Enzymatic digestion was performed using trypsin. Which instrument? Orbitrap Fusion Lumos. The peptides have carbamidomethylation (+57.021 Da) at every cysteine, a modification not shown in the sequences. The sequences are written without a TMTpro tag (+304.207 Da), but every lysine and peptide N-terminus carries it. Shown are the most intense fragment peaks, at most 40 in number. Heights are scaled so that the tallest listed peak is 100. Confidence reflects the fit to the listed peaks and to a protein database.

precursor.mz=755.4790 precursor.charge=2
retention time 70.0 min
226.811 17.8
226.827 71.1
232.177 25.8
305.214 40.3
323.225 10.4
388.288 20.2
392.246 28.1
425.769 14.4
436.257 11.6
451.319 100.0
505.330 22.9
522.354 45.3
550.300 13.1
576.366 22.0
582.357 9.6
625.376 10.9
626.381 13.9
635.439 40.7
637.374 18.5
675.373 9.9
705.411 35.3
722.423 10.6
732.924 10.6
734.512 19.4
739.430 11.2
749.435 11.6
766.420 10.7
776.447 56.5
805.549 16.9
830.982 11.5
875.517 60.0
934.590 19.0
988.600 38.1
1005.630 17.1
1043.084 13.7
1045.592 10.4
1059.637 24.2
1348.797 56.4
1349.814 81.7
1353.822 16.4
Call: SLAEAVIAK
Match confidence: 99%
Modifications: only the fixed ones | Calculated monoisotopic mass: 1508.9423 Da | Explained intensity: 54% | Backbone bonds with an ion: 8 of 8 | Precursor neutral mass: 1508.943 Da
Fragment ions:
305.214: whole tag
392.246: b(1)
451.319: y(1)
505.330: b(2)
522.354: y(2)
576.366: b(3)
635.439: y(3)
705.411: b(4)
734.512: y(4)
776.447: b(5)
805.549: y(5)
875.517: b(6)
934.590: y(6)
988.600: b(7)
1005.630: y(7)
1059.637: b(8)